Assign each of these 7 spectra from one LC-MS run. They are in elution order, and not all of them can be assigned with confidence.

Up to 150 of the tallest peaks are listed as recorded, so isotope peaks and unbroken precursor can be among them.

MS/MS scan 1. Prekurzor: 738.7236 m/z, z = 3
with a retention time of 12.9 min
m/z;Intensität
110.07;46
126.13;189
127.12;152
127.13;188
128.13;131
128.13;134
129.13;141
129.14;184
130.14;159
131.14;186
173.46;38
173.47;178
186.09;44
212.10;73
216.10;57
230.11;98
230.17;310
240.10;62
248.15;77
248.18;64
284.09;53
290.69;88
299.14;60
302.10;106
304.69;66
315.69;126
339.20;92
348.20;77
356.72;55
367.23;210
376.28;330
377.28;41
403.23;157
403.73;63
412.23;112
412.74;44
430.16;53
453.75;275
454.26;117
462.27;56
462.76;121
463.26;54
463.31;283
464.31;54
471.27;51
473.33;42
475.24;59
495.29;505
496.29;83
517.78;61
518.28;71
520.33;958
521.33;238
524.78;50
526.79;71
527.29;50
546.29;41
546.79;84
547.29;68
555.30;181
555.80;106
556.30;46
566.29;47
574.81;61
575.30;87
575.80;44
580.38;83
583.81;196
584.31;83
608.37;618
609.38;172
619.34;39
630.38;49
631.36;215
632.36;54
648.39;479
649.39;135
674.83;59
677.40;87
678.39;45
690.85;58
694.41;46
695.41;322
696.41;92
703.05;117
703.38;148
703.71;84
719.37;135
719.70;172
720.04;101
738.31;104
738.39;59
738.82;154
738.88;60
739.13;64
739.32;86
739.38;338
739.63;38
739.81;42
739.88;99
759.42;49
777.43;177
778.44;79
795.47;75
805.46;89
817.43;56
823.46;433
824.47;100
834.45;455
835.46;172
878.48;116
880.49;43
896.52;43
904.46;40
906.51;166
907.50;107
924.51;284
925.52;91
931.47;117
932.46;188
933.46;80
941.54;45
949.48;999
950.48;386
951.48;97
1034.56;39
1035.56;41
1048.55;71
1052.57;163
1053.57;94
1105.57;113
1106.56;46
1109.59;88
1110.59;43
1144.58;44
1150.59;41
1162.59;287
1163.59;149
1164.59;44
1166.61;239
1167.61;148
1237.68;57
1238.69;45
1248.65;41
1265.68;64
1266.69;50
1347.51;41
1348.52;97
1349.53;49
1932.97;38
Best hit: (tmt)-HQISQTQGGVN(deam)GEQGSK(tmt) (0.99)
Explained intensity: 84%; Protein match: Uncharacterized protein (CTHT_0046680, G0S9Q0); Species: Chaetomium thermophilum; Neutral mass: 2213.149 Da
Ions assigned: y1 +K(tmt) 376.28 | y2 +S 463.31 | y3 +G 520.33 | y4 +Q 648.39 | y5 +E 777.43 | y6 +G 834.45 | y7 +N(deam) 949.48 | y7(2+) 475.24 | y8 +V 1048.55 | y8(2+) 524.78 | y9 +G 1105.57 | y10 +G 1162.59 | b1 +(tmt)-H 367.23 | b2 +Q 495.29 | b2(2+) 248.15 | b3 +I 608.37 | b3(2+) 304.69 | b4 +S 695.41 | b4(2+) 348.20 | b5 +Q 823.46 | b5(2+) 412.23 | b6 +T 924.51 | b6(2+) 462.76 | b7 +Q 1052.57 | b7(2+) 526.79 | b8 +G 1109.59 | b8(2+) 555.30 | b9 +G 1166.61 | b9(2+) 583.81 | b10 +V 1265.68 | b11(2+) +N(deam) 690.85 | b12(2+) +G 719.37 | y4-18 630.38 | y4-17 631.36 | y4-18(2+) 315.69 | y5-18 759.42 | y6-17 817.43 | y7-18 931.47 | y7-17 932.46 | y10-18 1144.58 | b4-18 677.40 | b4-18(2+) 339.20 | b5-18 805.46 | b5-18(2+) 403.23 | b6-18 906.51 | b6-18(2+) 453.75 | b7-18 1034.56 | b7-18(2+) 517.78 | b7-17(2+) 518.28 | b8-18(2+) 546.29 | b8-17(2+) 546.79 | b9-18(2+) 574.81 | b9-17(2+) 575.30 | b10-17 1248.65 | a3 580.38 | a5 795.47 | a6 896.52 | a10 1237.68 | int. QG 186.09 | int. QT-18 212.10 | int. SQ 216.10 | int. QT 230.11 | int. N(deam)GE-18 284.09 | int. N(deam)GE 302.10 | int. N(deam)GEQ 430.16 | immonium H 110.07 | intact tag 230.17 | reporter ion 126.13 | reporter ion 127.12 | reporter ion 127.13 | reporter ion 128.13 | reporter ion 128.13 | reporter ion 129.13 | reporter ion 129.14 | reporter ion 130.14 | reporter ion 131.14 | y1+i 377.28 | b5-18(2+)+i 403.73 | b5(2+)+i 412.74 | b6-18(2+)+i 454.26 | b6(2+)+i 463.26 | y2+i 464.31 | b2+i 496.29 | y3+i 521.33 | b7(2+)+i 527.29 | b8-17(2+)+i 547.29 | b8(2+)+i 555.80 | b8(2+)+2i 556.30 | b9-17(2+)+i 575.80 | b9(2+)+i 584.31 | b3+i 609.38 | y4-17+i 632.36 | y4+i 649.39 | b4-18+i 678.39 | b4+i 696.41 | y5+i 778.44 | b5+i 824.47 | y6+i 835.46 | b6-18+i 907.50 | b6+i 925.52 | y7-17+i 933.46 | y7+i 950.48 | y7+2i 951.48 | b7-18+i 1035.56 | b7+i 1053.57 | y9+i 1106.56 | b8+i 1110.59 | y10+i 1163.59 | y10+2i 1164.59 | b9+i 1167.61 | a10+i 1238.69 | b10+i 1266.69

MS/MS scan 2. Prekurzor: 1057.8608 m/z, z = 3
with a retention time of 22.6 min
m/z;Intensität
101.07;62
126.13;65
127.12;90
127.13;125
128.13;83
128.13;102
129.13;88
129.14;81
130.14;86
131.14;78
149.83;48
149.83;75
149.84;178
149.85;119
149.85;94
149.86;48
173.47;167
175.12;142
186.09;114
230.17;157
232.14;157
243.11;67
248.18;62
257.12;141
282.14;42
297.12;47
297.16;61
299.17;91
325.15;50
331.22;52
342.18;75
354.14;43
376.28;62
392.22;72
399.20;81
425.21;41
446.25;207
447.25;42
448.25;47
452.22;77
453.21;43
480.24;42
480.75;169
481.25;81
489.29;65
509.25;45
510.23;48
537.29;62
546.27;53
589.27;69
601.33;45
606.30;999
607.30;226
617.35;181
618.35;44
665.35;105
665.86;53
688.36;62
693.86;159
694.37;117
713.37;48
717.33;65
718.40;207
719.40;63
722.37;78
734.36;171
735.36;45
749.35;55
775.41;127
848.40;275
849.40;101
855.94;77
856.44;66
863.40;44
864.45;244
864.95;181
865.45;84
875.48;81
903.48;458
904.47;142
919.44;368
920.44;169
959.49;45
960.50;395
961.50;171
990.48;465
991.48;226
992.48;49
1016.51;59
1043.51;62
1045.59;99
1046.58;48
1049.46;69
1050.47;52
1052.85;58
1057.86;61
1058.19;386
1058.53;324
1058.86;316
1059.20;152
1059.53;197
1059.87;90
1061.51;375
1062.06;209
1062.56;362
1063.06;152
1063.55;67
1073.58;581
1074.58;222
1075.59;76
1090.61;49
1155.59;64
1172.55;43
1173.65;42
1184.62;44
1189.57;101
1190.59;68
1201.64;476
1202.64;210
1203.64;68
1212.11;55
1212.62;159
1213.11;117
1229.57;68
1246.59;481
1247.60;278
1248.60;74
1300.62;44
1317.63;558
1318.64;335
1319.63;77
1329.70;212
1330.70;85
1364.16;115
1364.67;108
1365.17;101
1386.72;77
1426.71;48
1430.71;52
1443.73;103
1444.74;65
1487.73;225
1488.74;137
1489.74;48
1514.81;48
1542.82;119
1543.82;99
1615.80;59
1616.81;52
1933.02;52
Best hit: (tmt)-TN(deam)STN(deam)NADAPSLSPSSGPSTPLRPSSIER (0.70)
Neutral mass: 3170.561 Da
Ions assigned: y1 +R 175.12 | y6 688.36 | y21(2+) 1062.06 | y24(2+) +NAD 1212.11 | b1 +(tmt)-T 331.22 | b2 +N(deam) 446.25 | b5 +STN(deam) 749.35 | b6 +N 863.40 | b8 +AD 1049.46 | parent(3+) 1057.86 | intact tag 230.17 | reporter ion 126.13 | reporter ion 127.12 | reporter ion 127.13 | reporter ion 128.13 | reporter ion 128.13 | reporter ion 129.13 | reporter ion 129.14 | reporter ion 130.14 | reporter ion 131.14 | b2+i 447.25 | b8+i 1050.47 | y21(2+)+i 1062.56 | y21(2+)+2i 1063.06

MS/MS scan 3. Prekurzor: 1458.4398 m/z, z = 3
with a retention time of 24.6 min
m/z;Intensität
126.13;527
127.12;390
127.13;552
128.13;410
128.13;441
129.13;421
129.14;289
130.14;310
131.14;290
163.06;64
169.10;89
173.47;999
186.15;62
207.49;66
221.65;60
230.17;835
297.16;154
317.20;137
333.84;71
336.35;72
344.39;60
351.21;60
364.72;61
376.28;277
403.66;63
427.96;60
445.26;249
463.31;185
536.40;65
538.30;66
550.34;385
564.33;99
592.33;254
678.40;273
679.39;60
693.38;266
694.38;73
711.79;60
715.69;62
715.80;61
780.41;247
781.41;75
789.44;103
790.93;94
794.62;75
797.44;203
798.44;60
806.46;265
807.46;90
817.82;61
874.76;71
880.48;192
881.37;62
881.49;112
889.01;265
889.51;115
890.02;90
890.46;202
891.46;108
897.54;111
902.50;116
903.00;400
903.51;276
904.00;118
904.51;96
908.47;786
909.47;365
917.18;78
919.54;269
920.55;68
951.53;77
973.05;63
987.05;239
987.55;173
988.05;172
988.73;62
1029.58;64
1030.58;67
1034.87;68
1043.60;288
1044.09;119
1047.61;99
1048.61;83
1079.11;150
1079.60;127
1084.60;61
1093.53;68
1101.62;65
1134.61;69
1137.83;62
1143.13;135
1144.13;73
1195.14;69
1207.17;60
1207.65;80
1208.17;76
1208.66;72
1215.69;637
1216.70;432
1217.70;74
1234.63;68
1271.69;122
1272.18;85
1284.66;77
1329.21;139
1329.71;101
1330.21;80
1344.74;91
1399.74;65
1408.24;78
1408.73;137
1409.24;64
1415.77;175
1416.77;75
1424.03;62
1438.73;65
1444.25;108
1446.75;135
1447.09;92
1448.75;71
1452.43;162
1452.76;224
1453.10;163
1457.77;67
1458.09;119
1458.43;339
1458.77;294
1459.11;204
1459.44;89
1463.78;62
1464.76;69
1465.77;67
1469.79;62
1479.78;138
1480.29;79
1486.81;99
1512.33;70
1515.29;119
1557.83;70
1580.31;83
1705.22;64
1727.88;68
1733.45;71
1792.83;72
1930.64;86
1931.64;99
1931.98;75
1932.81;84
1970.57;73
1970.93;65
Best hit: (tmt)-SQFTSQPQTVNK(tmt)PALAQEQDSAAAAEPAQLQQSSK(tmt) selected as M+1 (0.85)
Explained intensity: 68%; Protein match: Uncharacterized protein (CTHT_0011520, G0S0W9); Species: Chaetomium thermophilum; Neutral mass: 4372.298 Da (M+1 peak)
Ions assigned: y1 +K(tmt) 376.28 | y2 +S 463.31 | y3 +S 550.34 | y4 +Q 678.40 | y5 +Q 806.46 | y6 +L 919.54 | y7 +Q 1047.61 | y9 +PA 1215.69 | y10 +E 1344.74 | y11 +A 1415.77 | y12 +A 1486.81 | y13 +A 1557.83 | y23(2+) 1284.66 | b1 +(tmt)-S 317.20 | b2 +Q 445.26 | b3 +F 592.33 | b4 +T 693.38 | b5 +S 780.41 | b6 +Q 908.47 | b9 +PQT 1234.63 | b12(2+) +VNK(tmt) 903.00 | b13(2+) +P 951.53 | b14(2+) +A 987.05 | b15(2+) +L 1043.60 | b16(2+) +A 1079.11 | b17(2+) +Q 1143.13 | b18(2+) +E 1207.65 | b19(2+) +Q 1271.69 | b20(2+) +D 1329.21 | b22(2+) +SA 1408.24 | y5-17 789.44 | y6-17 902.50 | y7-18 1029.58 | y7-17 1030.58 | y8-17 1101.62 | y12-17 1469.79 | b6-18 890.46 | b22-17(2+) 1399.74 | a3 564.33 | parent-17(3+) 1452.43 | int. PA 169.10 | int. PAQ 297.16 | int. PAQLQ 538.30 | int. PQTVNK(tmt) 897.54 | intact tag 230.17 | reporter ion 126.13 | reporter ion 127.12 | reporter ion 127.13 | reporter ion 128.13 | reporter ion 128.13 | reporter ion 129.13 | reporter ion 129.14 | reporter ion 130.14 | reporter ion 131.14 | b4+i 694.38 | b5+i 781.41 | y5+i 807.46 | b6-18+i 891.46 | b12(2+)+i 903.51 | b12(2+)+2i 904.00 | b12(2+)+3i 904.51 | b6+i 909.47 | y6+i 920.55 | b14(2+)+i 987.55 | b14(2+)+2i 988.05 | b15(2+)+i 1044.09 | y7+i 1048.61 | y9+i 1216.70 | y9+2i 1217.70 | b19(2+)+i 1272.18 | b20(2+)+i 1329.71 | b20(2+)+2i 1330.21 | b22(2+)+i 1408.73 | b22(2+)+2i 1409.24 | y11+i 1416.77 | parent-17(3+)+i 1452.76 | parent-17(3+)+2i 1453.10

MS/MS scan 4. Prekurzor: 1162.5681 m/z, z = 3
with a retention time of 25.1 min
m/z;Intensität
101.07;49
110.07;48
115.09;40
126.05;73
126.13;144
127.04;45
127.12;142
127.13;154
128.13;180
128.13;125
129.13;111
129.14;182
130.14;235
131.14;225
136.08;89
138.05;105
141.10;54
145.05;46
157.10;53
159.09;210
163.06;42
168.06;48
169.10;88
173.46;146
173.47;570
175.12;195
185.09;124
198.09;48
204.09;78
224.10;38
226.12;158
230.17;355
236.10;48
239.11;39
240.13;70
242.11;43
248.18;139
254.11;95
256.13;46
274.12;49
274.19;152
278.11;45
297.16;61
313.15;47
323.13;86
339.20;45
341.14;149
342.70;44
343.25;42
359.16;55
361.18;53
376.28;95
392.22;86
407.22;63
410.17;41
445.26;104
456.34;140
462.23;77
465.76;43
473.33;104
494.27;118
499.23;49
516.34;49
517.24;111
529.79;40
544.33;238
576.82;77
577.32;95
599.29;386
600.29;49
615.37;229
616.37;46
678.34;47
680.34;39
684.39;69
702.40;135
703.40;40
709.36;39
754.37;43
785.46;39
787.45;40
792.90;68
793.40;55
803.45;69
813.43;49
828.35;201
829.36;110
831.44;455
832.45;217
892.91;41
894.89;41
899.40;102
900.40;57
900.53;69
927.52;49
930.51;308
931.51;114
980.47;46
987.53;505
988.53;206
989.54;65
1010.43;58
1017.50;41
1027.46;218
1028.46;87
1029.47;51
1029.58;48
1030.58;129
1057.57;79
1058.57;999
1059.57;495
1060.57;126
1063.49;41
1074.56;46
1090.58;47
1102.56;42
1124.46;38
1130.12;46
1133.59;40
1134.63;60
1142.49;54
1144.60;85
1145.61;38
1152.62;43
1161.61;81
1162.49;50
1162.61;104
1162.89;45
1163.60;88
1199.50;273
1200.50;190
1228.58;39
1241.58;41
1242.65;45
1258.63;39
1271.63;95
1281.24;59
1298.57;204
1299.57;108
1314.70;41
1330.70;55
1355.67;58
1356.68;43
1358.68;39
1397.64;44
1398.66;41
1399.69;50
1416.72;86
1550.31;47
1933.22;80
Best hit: (tmt)-GSAVASEVGAPSSSWVGGGAGSVVGDQAGGDHTGER selected as M+1 (0.99)
Explained intensity: 62%; Protein match: Uncharacterized protein (CTHT_0074280, G0SI29); Species: Chaetomium thermophilum; Neutral mass: 3484.682 Da (M+1 peak)
Ions assigned: y1 +R 175.12 | y3 +GE 361.18 | y4 +T 462.23 | y5 +H 599.29 | y8 +GGD 828.35 | y9 +A 899.40 | y10 +Q 1027.46 | y11 +D 1142.49 | y12 +G 1199.50 | y13 +V 1298.57 | y14 +V 1397.64 | b3 +(tmt)-GSA 445.26 | b4 +V 544.33 | b5 +A 615.37 | b6 +S 702.40 | b7 +E 831.44 | b8 +V 930.51 | b9 +G 987.53 | b10 +A 1058.57 | b12 +PS 1242.65 | b14 +SS 1416.72 | y10-17 1010.43 | b6-18 684.39 | b7-18 813.43 | a4 516.34 | int. AP-28 141.10 | int. VG 157.10 | int. AP 169.10 | int. PS 185.09 | int. GAP 226.12 | int. HT 239.11 | int. APS 256.13 | int. SW 274.12 | int. GAPS 313.15 | int. PSSS 359.16 | immonium Q 101.07 | immonium H 110.07 | immonium W 159.09 | intact tag 230.17 | reporter ion 126.13 | reporter ion 127.12 | reporter ion 127.13 | reporter ion 128.13 | reporter ion 128.13 | reporter ion 129.13 | reporter ion 129.14 | reporter ion 130.14 | reporter ion 131.14 | y5+i 600.29 | b5+i 616.37 | b6+i 703.40 | y8+i 829.36 | b7+i 832.45 | y9+i 900.40 | b8+i 931.51 | b9+i 988.53 | b9+2i 989.54 | y10+i 1028.46 | y10+2i 1029.47 | b10+i 1059.57 | b10+2i 1060.57 | y12+i 1200.50 | y13+i 1299.57

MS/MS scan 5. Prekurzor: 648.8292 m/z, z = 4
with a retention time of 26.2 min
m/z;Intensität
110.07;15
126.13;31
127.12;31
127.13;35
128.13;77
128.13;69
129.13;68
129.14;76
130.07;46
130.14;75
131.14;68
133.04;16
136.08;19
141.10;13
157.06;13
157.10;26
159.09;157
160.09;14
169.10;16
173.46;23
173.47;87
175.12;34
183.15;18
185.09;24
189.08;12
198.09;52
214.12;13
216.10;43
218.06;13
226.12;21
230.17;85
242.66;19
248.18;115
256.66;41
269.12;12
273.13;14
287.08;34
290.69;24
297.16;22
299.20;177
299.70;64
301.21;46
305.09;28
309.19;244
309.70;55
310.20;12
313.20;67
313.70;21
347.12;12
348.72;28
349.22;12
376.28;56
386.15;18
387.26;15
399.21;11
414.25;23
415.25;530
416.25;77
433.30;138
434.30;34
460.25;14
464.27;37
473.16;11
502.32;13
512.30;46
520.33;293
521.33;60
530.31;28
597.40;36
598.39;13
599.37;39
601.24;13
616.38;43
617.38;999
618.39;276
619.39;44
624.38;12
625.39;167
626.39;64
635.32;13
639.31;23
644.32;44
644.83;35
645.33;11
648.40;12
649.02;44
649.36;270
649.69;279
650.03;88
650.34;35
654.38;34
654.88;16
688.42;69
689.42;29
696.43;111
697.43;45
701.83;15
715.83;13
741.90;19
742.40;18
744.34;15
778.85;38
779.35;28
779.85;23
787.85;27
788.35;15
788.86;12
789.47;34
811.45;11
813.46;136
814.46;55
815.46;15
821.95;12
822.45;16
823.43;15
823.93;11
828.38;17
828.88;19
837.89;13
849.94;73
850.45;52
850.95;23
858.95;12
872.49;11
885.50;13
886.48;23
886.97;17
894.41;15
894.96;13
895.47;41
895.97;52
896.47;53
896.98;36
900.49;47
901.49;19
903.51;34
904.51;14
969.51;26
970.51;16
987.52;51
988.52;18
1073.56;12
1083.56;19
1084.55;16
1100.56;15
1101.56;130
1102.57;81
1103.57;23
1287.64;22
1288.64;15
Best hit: (tmt)-ANPIAN(deam)SSNWC(cam)GSVNTAPSGK(tmt) selected as M+1 (0.75) or (tmt)-ANPIANSSN(deam)WC(cam)GSVNTAPSGK(tmt) selected as M+1 (0.10) or (tmt)-ANPIAN(deam)SSN(deam)WC(cam)GSVNTAPSGK(tmt) (0.05)
The extra dalton could be deamidation or an isotope peak.
Protein match: Uncharacterized protein (CTHT_0046820, G0S9R2); Species: Chaetomium thermophilum; Neutral mass: 2591.288 Da (M+1 peak)
Ions assigned under the best match: y1 +K(tmt) 376.28 | y2 +G 433.30 | y3 +S 520.33 | y4 +P 617.38 | y4(2+) 309.19 | y5 +A 688.42 | y6 +T 789.47 | y7 +N 903.51 | b1 +(tmt)-A 301.21 | b2 +N 415.25 | b3 +P 512.30 | b4 +I 625.39 | b5 +A 696.43 | b6 +N(deam) 811.45 | y3-18 502.32 | y4-18 599.37 | y7-18 885.50 | y7-17 886.48 | a2 387.26 | a4 597.40 | parent-17(4+) 644.32 | int. AP-28 141.10 | int. PS-28 157.10 | int. AP 169.10 | int. PS 185.09 | int. NT-18 198.09 | int. VN 214.12 | int. NT 216.10 | int. C(cam)G 218.06 | int. C(cam)GS-18 287.08 | int. C(cam)GS 305.09 | int. WC(cam) 347.12 | immonium C(cam) 133.04 | immonium W 159.09 | intact tag 230.17 | reporter ion 126.13 | reporter ion 127.12 | reporter ion 127.13 | reporter ion 128.13 | reporter ion 128.13 | reporter ion 129.13 | reporter ion 129.14 | reporter ion 130.14 | reporter ion 131.14 | immonium W+i 160.09 | y4(2+)+i 309.70 | y4(2+)+2i 310.20 | b2+i 416.25 | y2+i 434.30 | y3+i 521.33 | a4+i 598.39 | y4+i 618.39 | y4+2i 619.39 | b4+i 626.39 | y5+i 689.42 | b5+i 697.43 | y7+i 904.51

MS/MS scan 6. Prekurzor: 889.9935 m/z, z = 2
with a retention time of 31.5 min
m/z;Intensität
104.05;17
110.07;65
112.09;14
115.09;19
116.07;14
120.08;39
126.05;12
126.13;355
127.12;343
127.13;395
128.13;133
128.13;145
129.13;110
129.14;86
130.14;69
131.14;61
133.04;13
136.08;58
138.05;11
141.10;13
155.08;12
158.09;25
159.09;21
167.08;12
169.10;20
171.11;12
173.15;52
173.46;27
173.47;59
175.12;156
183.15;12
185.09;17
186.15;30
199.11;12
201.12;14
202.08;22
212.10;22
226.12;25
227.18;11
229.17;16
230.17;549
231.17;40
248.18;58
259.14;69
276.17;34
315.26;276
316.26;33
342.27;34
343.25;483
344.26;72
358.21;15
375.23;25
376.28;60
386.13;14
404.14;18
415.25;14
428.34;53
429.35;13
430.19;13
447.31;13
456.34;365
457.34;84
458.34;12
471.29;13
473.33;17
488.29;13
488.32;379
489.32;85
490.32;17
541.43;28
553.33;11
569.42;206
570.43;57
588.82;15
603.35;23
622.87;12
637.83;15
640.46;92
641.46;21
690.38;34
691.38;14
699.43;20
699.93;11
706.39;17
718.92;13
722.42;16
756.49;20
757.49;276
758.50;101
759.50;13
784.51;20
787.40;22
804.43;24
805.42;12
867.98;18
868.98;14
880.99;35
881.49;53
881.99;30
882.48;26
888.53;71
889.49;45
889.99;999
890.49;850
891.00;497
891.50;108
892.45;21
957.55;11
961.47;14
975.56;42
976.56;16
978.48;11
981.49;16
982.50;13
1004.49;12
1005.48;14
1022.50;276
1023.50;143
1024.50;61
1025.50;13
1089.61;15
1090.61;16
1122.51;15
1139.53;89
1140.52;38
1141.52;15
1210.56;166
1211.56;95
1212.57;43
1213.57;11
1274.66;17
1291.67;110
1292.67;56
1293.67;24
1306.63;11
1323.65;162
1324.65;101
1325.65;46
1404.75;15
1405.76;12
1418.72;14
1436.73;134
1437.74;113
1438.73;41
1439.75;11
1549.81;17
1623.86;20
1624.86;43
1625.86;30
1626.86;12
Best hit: (tmt)-IIIAN(deam)MSNSDLVTR selected as M+2 (0.90)
Explained intensity: 49%; Protein match: Pyrroloquinoline quinone-dependent pyranose dehydrogenase beta-propeller domain-containing protein (CTHT_0064430, G0SEP0); Species: Chaetomium thermophilum; Neutral mass: 1777.972 Da (M+2 peak)
Ions assigned: y1 +R 175.12 | y2 +T 276.17 | y3 +V 375.23 | y4 +L 488.32 | y5 +D 603.35 | y6 +S 690.38 | y7 +N 804.43 | y9 +MS 1022.50 | b1 +(tmt)-I 343.25 | b2 +I 456.34 | b3 +I 569.42 | b4 +A 640.46 | y1-17 158.09 | y2-17 259.14 | y3-17 358.21 | y4-17 471.29 | y7-17 787.40 | y9-18 1004.49 | y9-17 1005.48 | a1 315.26 | a2 428.34 | a3 541.43 | int. VT 201.12 | int. SN 202.08 | int. II 227.18 | int. SNSD 404.14 | int. NSDL 430.19 | immonium M 104.05 | immonium R-17 112.09 | intact tag 230.17 | reporter ion 126.13 | reporter ion 127.12 | reporter ion 127.13 | reporter ion 128.13 | reporter ion 128.13 | reporter ion 129.13 | reporter ion 129.14 | reporter ion 130.14 | reporter ion 131.14 | intact tag+i 231.17 | a1+i 316.26 | b1+i 344.26 | a2+i 429.35 | b2+i 457.34 | b2+2i 458.34 | y4+i 489.32 | y4+2i 490.32 | b3+i 570.43 | b4+i 641.46 | y6+i 691.38 | y9+i 1023.50 | y9+2i 1024.50 | y9+3i 1025.50

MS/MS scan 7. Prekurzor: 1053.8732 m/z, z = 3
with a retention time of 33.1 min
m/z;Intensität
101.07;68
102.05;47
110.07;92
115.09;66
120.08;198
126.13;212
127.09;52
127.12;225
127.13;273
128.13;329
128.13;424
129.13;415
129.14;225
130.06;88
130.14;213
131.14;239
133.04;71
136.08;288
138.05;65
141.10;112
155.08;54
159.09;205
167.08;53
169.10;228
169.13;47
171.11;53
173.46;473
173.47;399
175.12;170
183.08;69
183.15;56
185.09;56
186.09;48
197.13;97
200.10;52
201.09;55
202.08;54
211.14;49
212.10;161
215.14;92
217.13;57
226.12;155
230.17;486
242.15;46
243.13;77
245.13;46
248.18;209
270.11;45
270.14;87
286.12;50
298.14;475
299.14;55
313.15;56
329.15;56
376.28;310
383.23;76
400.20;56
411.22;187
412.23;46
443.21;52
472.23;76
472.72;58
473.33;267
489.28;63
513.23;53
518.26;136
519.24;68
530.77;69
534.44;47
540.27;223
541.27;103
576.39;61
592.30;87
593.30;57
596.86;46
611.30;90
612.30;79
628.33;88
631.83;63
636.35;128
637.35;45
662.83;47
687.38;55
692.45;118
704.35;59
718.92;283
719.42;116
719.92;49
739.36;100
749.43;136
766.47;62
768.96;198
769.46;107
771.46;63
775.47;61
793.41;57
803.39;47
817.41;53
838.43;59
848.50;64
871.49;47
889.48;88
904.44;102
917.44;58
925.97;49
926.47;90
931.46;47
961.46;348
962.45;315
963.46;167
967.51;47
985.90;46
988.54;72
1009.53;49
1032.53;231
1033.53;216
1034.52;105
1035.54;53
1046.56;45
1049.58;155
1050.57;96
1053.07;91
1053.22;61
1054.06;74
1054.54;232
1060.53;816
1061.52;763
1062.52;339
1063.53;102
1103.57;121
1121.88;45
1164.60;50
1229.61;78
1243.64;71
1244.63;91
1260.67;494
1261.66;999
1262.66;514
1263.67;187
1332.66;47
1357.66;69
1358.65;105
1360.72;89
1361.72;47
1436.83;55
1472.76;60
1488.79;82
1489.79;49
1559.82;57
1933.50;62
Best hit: (tmt)-GAC(cam)PTTSGVPAEIEAQVPN(deam)SNVIFSNIR selected as M+1 (0.90)
Explained intensity: 48%; Protein match: Glucanase (CTHT_0031000, G0S477); Species: Chaetomium thermophilum; Neutral mass: 3158.598 Da (M+1 peak)
Ions assigned: y1 +R 175.12 | y4 +SNI 489.28 | y5 +F 636.35 | y6 +I 749.43 | y7 +V 848.50 | y9 +SN 1049.58 | y10 +N(deam) 1164.60 | y11 +P 1261.66 | y12 +V 1360.72 | y13 +Q 1488.79 | y14 +A 1559.82 | b3 +(tmt)-GAC(cam) 518.26 | b6 +PTT 817.41 | b7 +S 904.44 | b8 +G 961.46 | b9 +V 1060.53 | b12 +PAE 1357.66 | y11-18 1243.64 | y11-17 1244.63 | a9 1032.53 | int. PAE 298.14 | int. EAQ 329.15 | int. PAEI 411.22 | int. AEIE 443.21 | int. PN(deam)SNV 513.23 | int. PAEIE 540.27 | int. PAEIEA 611.30 | immonium Q 101.07 | immonium E 102.05 | immonium F 120.08 | immonium C(cam) 133.04 | intact tag 230.17 | reporter ion 126.13 | reporter ion 127.12 | reporter ion 127.13 | reporter ion 128.13 | reporter ion 128.13 | reporter ion 129.13 | reporter ion 129.14 | reporter ion 130.14 | reporter ion 131.14 | int. PAEI+i 412.23 | int. PAEIE+i 541.27 | int. PAEIEA+i 612.30 | y5+i 637.35 | a9+i 1033.53 | a9+2i 1034.52 | y11+i 1262.66 | y11+2i 1263.67 | y12+i 1361.72 | y13+i 1489.79

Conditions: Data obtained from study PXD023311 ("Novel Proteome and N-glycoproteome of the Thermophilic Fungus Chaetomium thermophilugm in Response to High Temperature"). Organism: Thermochaetoides thermophila. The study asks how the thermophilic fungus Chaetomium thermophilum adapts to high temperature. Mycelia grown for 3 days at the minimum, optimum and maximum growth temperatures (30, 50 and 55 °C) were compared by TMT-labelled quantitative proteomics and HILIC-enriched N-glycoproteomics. Recorded for this sample: strain: CGMCC 3.17990; material: mycelium; medium: CCM medium; time: 3 days growth; temperature: 30, 50 and 55 °C mixed in one TMT set; fraction: 3. The sample was digested using trypsin. MS/MS on Q Exactive Plus, fragmentation by HCD.